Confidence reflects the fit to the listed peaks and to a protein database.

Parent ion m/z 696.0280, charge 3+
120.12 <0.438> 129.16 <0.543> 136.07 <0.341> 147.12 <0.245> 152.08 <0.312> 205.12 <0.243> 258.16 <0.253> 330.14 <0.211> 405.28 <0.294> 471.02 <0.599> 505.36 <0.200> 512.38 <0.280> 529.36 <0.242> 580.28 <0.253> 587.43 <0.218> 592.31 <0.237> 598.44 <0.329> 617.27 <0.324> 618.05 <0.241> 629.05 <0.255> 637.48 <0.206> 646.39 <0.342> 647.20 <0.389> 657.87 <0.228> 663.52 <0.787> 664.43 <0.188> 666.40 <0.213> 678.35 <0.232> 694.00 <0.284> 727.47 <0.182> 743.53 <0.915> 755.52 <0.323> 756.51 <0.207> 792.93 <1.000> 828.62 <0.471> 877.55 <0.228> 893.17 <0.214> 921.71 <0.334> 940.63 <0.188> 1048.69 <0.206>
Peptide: no reliable match
Observed mass: 2085.062 Da

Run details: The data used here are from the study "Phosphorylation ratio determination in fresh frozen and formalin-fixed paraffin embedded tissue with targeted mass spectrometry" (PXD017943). The sample was sourced from Homo sapiens. The mass spectrometer used for acquisition was Orbitrap Fusion Lumos. Fragment tolerance: 0.5 m/z.